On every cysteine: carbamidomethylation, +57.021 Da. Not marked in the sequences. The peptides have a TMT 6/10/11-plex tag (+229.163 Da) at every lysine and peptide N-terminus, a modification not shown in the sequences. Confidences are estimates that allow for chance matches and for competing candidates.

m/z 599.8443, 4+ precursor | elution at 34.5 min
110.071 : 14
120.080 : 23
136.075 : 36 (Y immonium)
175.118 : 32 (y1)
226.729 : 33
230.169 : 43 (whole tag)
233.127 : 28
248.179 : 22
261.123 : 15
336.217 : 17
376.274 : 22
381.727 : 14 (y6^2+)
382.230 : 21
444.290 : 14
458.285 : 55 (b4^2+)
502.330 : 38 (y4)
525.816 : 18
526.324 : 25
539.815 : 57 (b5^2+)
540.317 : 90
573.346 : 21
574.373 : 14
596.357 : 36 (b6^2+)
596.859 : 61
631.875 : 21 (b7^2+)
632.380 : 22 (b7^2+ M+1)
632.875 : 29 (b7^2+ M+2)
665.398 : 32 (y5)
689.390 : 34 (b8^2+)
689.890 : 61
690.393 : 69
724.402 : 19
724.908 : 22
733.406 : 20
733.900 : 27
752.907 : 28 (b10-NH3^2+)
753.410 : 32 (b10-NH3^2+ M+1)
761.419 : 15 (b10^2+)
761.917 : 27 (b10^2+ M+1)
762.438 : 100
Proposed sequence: KAEQYLADSGIPYTIIR (0.99)
Molecular formula: C104[13C]8H180N24[15N]2O31
Precursor mass error: -1.5 ppm
Order taken from the database: K1-Q4, S9-G10, T14-I16

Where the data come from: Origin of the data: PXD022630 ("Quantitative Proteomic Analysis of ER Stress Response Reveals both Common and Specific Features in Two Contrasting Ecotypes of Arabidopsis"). Organism: Arabidopsis thaliana. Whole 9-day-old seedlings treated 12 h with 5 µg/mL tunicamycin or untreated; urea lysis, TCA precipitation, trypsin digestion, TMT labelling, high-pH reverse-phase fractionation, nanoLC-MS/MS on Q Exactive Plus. The protein sample was treated with trypsin for digestion. Fragmented by HCD.